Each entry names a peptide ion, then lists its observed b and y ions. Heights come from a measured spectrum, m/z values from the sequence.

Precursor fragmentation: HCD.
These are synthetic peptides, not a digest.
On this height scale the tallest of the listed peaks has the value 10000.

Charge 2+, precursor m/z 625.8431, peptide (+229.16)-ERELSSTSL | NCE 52
    132.102 | 10000 "y1"
    219.134 | 6621 "y2"
    359.213 | 6362 "b1"
    379.224 | 909 "b4^2+"
    422.740 | 909 "b5^2+"
    466.256 | 390 "b6^2+"
    515.314 | 1299 "b2"
    644.357 | 779 "b3"
    757.441 | 260 "b4"
    844.473 | 260 "b5"
    892.473 | 130 "y8"

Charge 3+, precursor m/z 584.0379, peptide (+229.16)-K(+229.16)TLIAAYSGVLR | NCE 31
    175.119 | 5200 "y1"
    288.203 | 200 "y2"
    294.218 | 1801 "b1^2+"
    344.742 | 3101 "b2^2+"
    401.284 | 10000 "b3^2+"
    444.293 | 400 "y4"
    457.826 | 8301 "b4^2+"
    493.344 | 6099 "b5^2+"
    528.863 | 5601 "b6^2+"
    531.325 | 2000 "y5"
    587.428 | 200 "b1"
    610.394 | 2500 "b7^2+"
    653.910 | 1700 "b8^2+"
    682.421 | 6299 "b9^2+"
    688.476 | 200 "b2"
    694.388 | 2400 "y6"
    731.955 | 4500 "b10^2+"
    765.425 | 3201 "y7"
    788.497 | 1500 "b11^2+"
    801.560 | 300 "b3"
    836.462 | 6299 "y8"
    914.644 | 300 "b4"
    949.547 | 3999 "y9"
    985.681 | 300 "b5"
    1056.718 | 300 "b6"
    1062.631 | 900 "y10"
    1163.678 | 1000 "y11"
    1363.835 | 200 "b9"

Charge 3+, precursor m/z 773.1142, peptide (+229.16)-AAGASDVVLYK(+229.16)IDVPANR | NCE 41
    175.119 | 2900 "y1"
    289.162 | 300 "y2"
    301.207 | 2700 "b1"
    372.244 | 1200 "b2"
    429.266 | 1300 "b3"
    457.252 | 3101 "y4"
    500.303 | 1000 "b4"
    556.320 | 10000 "y5"
    571.348 | 400 "y8^2+"
    587.335 | 300 "b5"
    652.880 | 500 "y9^2+"
    671.347 | 900 "y6"
    702.362 | 6602 "b6"
    709.422 | 300 "y10^2+"
    758.956 | 300 "y11^2+"
    784.431 | 900 "y7"
    801.430 | 2700 "b7"
    808.490 | 400 "y12^2+"
    823.998 | 300 "b12^2+"
    881.511 | 2600 "b13^2+"
    900.499 | 1899 "b8"
    931.045 | 400 "b14^2+"
    1013.583 | 700 "b9"
    1141.689 | 300 "y8"
    1176.646 | 400 "b10"
    1304.752 | 400 "y9"

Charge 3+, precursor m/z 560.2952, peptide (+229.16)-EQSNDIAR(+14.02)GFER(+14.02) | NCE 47
    189.135 | 10000 "y1"
    318.177 | 800 "y2"
    346.696 | 200 "y5^2+"
    359.213 | 3999 "b1"
    382.214 | 400 "y6^2+"
    438.756 | 5698 "y7^2+"
    465.246 | 1000 "y3"
    487.271 | 4199 "b2"
    522.267 | 7202 "y4"
    574.303 | 2400 "b3"
    596.807 | 500 "y10^2+"
    660.836 | 500 "y11^2+"
    688.346 | 2000 "b4"
    803.373 | 8501 "b5"
    916.457 | 700 "b6"
    987.494 | 400 "b7"

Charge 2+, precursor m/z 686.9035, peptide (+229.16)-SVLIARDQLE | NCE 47
    148.060 | 1000 "y1"
    261.145 | 300 "y2"
    317.202 | 3601 "b1"
    416.271 | 5400 "b2"
    435.292 | 300 "b6^2+"
    492.806 | 700 "b7^2+"
    529.355 | 10000 "b3"
    642.439 | 4800 "b4"
    660.331 | 400 "y5"
    713.476 | 1600 "b5"
    731.368 | 800 "y6"
    844.452 | 700 "y7"
    957.536 | 900 "y8"
    984.604 | 300 "b7"
    1056.605 | 500 "y9"

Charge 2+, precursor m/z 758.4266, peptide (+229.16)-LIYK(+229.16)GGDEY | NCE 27
    343.254 | 1500 "b1"
    456.338 | 1200 "b2"
    488.833 | 1200 "b4^2+"
    517.344 | 300 "b5^2+"
    545.855 | 300 "b6^2+"
    603.368 | 10000 "b7^2+"
    619.402 | 400 "b3"
    667.890 | 3501 "b8^2+"
    897.452 | 600 "y6"
    1060.515 | 1500 "y7"
    1173.599 | 1600 "y8"

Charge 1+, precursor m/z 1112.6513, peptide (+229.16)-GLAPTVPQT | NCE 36
    248.124 | 300 "y2"
    287.192 | 2300 "b1"
    345.177 | 2200 "y3"
    400.276 | 7002 "b2"
    444.245 | 200 "y4"
    471.313 | 10000 "b3"
    568.366 | 1100 "b4"
    669.413 | 7202 "b5"
    768.482 | 1801 "b6"

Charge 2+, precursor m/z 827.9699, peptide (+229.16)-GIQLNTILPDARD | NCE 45
    287.192 | 4600 "b1"
    290.146 | 600 "y2"
    361.183 | 10000 "y3"
    400.276 | 3601 "b2"
    476.210 | 100 "y4"
    528.334 | 5400 "b3"
    573.263 | 700 "y5"
    641.418 | 1801 "b4"
    686.347 | 300 "y6"
    755.461 | 2700 "b5"
    799.431 | 300 "y7"
    856.509 | 1801 "b6"
    900.479 | 200 "y8"
    969.593 | 400 "b7"
    1014.521 | 200 "y9"
    1082.677 | 100 "b8"
    1127.605 | 200 "y10"
    1255.664 | 100 "y11"

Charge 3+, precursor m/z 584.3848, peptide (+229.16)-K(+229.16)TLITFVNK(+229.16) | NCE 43
    294.218 | 1600 "b1^2+"
    344.742 | 6899 "b2^2+"
    376.276 | 3401 "y1"
    401.284 | 10000 "b3^2+"
    457.826 | 4399 "b4^2+"
    490.319 | 6001 "y2"
    508.349 | 4500 "b5^2+"
    581.884 | 1200 "b6^2+"
    587.428 | 1000 "b1"
    589.387 | 2800 "y3"
    631.418 | 300 "b7^2+"
    688.476 | 900 "b2"
    736.456 | 1300 "y4"
    801.560 | 1000 "b3"
    837.503 | 1700 "y5"
    914.644 | 700 "b4"
    950.587 | 400 "y6"
    1015.692 | 500 "b5"
    1063.671 | 200 "y7"
    1162.760 | 100 "b6"
    1164.719 | 200 "y8"